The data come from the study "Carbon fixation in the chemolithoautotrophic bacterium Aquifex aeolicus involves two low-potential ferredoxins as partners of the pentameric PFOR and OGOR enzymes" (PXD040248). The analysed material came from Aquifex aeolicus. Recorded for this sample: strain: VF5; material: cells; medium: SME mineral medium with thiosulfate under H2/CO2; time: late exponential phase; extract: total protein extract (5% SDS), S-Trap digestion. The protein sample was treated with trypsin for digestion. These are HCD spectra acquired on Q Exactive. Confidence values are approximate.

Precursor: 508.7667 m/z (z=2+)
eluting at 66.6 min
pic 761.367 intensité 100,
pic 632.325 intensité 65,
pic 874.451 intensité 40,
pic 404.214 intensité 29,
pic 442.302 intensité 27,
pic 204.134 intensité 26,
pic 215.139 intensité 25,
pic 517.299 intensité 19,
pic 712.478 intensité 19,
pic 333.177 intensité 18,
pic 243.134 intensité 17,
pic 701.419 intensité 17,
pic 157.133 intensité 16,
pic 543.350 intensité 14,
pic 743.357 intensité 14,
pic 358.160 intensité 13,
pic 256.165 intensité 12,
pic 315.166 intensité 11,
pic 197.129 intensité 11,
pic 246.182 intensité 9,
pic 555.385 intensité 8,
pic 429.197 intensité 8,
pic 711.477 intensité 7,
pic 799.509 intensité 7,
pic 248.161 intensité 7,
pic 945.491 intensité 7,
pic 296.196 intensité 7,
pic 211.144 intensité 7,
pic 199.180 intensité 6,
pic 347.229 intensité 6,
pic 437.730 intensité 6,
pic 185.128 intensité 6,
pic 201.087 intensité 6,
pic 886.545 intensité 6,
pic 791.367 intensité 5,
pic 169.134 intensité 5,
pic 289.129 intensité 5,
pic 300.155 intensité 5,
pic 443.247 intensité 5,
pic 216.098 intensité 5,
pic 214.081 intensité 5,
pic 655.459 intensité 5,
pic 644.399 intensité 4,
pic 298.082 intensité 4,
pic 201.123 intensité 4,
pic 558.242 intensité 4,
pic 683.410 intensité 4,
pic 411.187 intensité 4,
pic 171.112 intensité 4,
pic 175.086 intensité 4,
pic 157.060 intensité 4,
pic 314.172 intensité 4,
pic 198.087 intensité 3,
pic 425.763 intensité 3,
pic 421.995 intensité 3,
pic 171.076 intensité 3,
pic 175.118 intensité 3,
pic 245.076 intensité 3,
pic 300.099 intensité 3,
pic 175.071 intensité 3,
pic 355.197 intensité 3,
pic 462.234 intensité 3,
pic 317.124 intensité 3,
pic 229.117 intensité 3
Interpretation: AAIEDIAEGK
Estimated probability: 0.99
Mods: none
Molecular formula: C43H73N11O17
Theoretical neutral mass: 1015.5186 Da
Bond coverage: 8 of 9
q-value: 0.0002
Protein match: DNA-directed RNA polymerase subunit omega (rpoZ, O66570)
Position in protein: 52-61
Termini: one end was not made by the enzyme
Peak annotations: int. AI-CO (157.133), int. AI (185.128), int. AE (201.087), int. DI-CO (201.123), y(2) (204.134), int. IE-CO (215.139), int. DI (229.117), int. IE (243.134), int. ED (245.076), b(3) (256.165), int. DIA (300.155), int. AIE (314.172), y(3)-H2O (315.166), y(3) (333.177), int. IED (358.160), y(4) (404.214), int. AIED (429.197), y(8)(2+) (437.730), y(5) (517.299), y(6) (632.325), y(7)-H2O (743.357), y(7) (761.367), y(8) (874.451), y(9) (945.491)